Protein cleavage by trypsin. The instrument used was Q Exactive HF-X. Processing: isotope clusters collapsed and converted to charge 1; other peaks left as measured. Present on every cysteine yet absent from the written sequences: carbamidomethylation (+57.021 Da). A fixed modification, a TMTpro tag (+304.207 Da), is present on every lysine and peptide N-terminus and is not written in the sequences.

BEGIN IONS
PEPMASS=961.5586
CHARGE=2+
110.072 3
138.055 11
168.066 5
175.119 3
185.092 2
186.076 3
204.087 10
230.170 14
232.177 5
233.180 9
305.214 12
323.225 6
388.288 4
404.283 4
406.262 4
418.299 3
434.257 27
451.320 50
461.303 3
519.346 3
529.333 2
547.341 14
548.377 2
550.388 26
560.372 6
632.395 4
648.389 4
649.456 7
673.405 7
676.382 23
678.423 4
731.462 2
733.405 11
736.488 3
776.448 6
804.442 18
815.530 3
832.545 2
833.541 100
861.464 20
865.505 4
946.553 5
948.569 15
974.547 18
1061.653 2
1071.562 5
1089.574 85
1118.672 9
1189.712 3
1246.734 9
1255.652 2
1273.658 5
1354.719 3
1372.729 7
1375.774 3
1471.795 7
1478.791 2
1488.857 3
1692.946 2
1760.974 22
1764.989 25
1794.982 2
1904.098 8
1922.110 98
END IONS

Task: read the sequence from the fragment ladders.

Precursor: m/z 961.5586; charge: 2+; neutral mass: 1921.103 Da.

Stepping through the y ions from the C-terminus, beginning from water plus a proton (19.018):
y1 451.320: +432.302 = K(+304.21)
y2 550.388: +99.068 = V
y3 649.456: +99.068 = V
y4 736.488: +87.032 = S
y5 833.541: +97.053 = P
y6 948.569: +115.028 = D
y7 1061.653: +113.084 = L/I
y8 1118.672: +57.019 = G
y9 1189.712: +71.040 = A
y10 1246.734: +57.022 = G
y11 1375.774: +129.040 = E
y12 1488.857: +113.083 = L/I
The gap from the last y ion to the whole peptide (MH+) is 433.25, which corresponds to E with the terminal +304.21

With a proton (1.007) as the starting point, the b ladder from the N-terminus reads:
b1 434.257: +433.250 = E with the terminal +304.21
b2 547.341: +113.084 = L/I
b3 676.382: +129.041 = E
b4 733.405: +57.023 = G
b5 804.442: +71.037 = A
b6 861.464: +57.022 = G
b7 974.547: +113.083 = L/I
b8 1089.574: +115.027 = D
b10 1273.658: +184.084 = tentatively P + S, order unknown
b11 1372.729: +99.071 = V
b12 1471.795: +99.066 = V
From the last b ion to the whole peptide (MH+ - H2O): 432.30 = K(+304.21)

For the matched peptide, ELEGAGIDPSVVK, the calculated mass is 1921.102 Da. Caveat: nothing in these steps tells L from I.

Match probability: 99%
Peak labels: 451.32 y1; 550.39 y2; 649.46 y3; 736.49 y4; 833.54 y5; 948.57 y6; 1061.65 y7; 1118.67 y8; 1189.71 y9; 1246.73 y10; 1375.77 y11; 1488.86 y12; 434.26 b1; 547.34 b2; 676.38 b3; 733.41 b4; 804.44 b5; 861.46 b6; 974.55 b7; 1089.57 b8; 1273.66 b10; 1372.73 b11; 1471.80 b12; 815.53 y5-H2O; 529.33 b2-H2O; 1071.56 b8-H2O; 1255.65 b10-H2O; 1354.72 b11-H2O; 406.26 a1; 519.35 a2; 648.39 a3; 776.45 a5; 946.55 a7; 1922.11 prec; 185.09 PS internal; 305.21 cleaved tag